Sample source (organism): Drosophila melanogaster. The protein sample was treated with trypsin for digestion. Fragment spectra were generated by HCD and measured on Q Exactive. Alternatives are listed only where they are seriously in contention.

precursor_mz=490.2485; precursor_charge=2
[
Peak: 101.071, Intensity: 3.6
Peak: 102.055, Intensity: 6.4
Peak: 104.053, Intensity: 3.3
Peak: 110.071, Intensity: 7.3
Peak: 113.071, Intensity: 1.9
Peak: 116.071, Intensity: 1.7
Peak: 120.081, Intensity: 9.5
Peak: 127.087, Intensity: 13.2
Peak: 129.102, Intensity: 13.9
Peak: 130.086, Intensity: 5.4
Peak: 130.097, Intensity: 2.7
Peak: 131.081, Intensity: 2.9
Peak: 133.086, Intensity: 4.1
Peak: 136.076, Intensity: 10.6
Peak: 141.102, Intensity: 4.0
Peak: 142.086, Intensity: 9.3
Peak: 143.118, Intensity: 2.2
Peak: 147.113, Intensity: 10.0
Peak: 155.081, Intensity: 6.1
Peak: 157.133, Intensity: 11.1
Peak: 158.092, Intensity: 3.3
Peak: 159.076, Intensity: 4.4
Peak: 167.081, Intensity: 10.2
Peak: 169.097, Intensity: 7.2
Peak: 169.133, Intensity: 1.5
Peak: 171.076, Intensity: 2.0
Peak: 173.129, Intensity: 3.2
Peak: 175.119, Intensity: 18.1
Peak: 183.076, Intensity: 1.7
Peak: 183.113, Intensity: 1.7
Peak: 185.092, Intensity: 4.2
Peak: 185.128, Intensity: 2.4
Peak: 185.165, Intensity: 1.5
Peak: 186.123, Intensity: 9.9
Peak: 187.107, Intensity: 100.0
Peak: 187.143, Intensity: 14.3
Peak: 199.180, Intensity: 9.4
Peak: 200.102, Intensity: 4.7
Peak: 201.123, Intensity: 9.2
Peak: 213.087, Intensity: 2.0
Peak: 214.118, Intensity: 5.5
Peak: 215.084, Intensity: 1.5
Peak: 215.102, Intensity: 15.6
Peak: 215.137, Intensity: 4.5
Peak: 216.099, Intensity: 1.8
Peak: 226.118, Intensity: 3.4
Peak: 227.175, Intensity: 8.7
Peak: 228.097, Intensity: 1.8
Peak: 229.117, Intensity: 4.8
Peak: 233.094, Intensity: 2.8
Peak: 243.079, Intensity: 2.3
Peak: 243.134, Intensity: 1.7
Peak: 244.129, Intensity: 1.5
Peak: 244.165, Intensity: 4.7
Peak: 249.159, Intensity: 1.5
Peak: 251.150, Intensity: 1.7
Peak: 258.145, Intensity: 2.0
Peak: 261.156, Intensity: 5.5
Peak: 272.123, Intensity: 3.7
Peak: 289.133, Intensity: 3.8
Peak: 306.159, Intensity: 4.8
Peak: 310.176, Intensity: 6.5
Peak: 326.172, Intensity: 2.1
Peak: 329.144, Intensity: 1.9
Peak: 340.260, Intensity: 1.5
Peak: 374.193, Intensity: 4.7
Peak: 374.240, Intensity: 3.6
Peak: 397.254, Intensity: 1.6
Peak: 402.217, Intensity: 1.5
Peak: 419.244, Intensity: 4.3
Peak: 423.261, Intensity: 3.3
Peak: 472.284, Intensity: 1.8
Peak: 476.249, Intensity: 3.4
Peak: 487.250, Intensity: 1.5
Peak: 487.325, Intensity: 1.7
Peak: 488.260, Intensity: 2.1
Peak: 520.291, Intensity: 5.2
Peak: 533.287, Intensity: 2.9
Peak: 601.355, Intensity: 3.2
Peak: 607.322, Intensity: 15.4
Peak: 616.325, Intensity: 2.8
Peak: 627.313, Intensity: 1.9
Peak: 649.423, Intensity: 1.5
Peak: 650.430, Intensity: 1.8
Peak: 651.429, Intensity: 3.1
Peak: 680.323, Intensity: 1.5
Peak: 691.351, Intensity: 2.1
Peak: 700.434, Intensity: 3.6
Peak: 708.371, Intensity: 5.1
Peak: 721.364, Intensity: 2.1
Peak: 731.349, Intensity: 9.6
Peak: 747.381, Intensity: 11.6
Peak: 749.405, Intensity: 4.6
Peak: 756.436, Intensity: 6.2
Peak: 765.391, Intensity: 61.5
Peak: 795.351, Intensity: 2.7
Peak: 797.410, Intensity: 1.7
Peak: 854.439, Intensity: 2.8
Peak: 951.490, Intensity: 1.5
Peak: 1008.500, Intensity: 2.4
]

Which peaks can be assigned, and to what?
104.053 = imm. M, 131.081 = int. GT-CO, 158.092 = y1-NH3, 159.076 = int. GT, 175.119 = y1, 187.107 = a2, 187.143 = int. TL-CO, 215.102 = b2, 215.137 = int. TL, 244.129 = a3, 258.145 = int. VGT, 272.123 = b3, 289.133 = y2-NH3, 306.159 = y2, 374.193 = y7-H2O²⁺, 402.217 = y3-NH3, 419.244 = y3, 520.291 = y4, 607.322 = y5, 708.371 = y6, 747.381 = y7-H2O, 765.391 = y7

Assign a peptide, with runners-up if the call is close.
DVGTSTLMR [almost certain]

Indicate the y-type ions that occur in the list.
y1, y2, y3, y4, y5, y6 and y7.